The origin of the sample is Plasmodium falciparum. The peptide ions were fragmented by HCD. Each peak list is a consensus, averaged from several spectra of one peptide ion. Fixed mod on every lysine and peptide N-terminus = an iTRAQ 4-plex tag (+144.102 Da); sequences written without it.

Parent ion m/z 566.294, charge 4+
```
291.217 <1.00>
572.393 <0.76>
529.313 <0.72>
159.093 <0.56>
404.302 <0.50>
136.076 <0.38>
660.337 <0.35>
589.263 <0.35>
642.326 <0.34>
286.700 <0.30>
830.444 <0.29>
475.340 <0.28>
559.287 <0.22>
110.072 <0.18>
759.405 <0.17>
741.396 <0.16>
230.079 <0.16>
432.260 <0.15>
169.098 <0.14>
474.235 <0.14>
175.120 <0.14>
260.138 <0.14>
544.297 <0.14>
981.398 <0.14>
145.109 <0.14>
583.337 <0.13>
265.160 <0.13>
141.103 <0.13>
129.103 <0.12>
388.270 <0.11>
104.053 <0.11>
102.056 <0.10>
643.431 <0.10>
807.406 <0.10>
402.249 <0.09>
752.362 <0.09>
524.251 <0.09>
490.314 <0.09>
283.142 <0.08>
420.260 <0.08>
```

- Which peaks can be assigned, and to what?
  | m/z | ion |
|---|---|
| 291.217 | y1 +K |
| 404.302 | y2 +L |
| 475.340 | y3 +A |
| 572.393 | y4 +P |
| 286.700 | y4(2+) |
| 643.431 | y5 +A |
| 260.138 | b1 +D |
| 559.287 | b4 +LGE |
| 660.337 | b5 +T |
| 759.405 | b6 +V |
| 830.444 | b7 +A |
| 642.326 | b5-H2O |
| 741.396 | b6-H2O |
| 402.249 | a3 |
| 141.103 | internal AP-CO |
| 169.098 | internal AP |
| 230.079 | internal ND |
| 102.056 | imm(E) |
| 104.053 | imm(M) |
| 145.109 | whole tag |

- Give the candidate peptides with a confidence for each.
  1) DLGETVAMTGDGVNDAPALK, almost certain